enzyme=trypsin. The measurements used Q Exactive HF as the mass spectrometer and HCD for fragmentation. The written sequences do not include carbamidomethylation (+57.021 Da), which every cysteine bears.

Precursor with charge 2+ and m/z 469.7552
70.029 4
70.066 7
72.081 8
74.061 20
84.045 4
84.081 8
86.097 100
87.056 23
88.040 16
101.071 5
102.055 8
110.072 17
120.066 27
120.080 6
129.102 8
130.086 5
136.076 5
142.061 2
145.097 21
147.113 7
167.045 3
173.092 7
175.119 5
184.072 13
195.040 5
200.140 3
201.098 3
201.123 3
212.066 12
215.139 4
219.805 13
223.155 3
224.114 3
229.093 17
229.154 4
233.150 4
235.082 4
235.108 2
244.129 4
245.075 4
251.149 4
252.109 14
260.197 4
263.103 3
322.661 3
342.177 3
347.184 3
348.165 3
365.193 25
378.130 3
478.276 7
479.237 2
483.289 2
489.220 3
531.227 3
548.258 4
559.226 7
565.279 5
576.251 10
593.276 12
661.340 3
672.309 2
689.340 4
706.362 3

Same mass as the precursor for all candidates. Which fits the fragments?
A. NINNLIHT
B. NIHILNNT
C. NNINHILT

NNINHILT, labeled C. b and y ions with a match: 3 for A, 3 for B and 7 for C.

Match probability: 99%
Peak assignments: {"74.06": "imm. T", "86.10": "imm. L/I", "87.06": "a1", "102.06": "y1-H2O", "110.07": "imm. H", "120.07": "y1", "201.10": "a2", "212.07": "b2-NH3", "215.14": "y2-H2O", "223.16": "internal HI-CO", "224.11": "internal NH-CO", "229.09": "b2", "233.15": "y2", "251.15": "internal HI", "252.11": "internal NH", "342.18": "b3", "365.19": "internal INH", "478.28": "internal INHI", "479.24": "internal NINH", "483.29": "y4", "565.28": "a5", "576.25": "b5-NH3", "593.28": "b5", "689.34": "b6-NH3", "706.36": "b6"}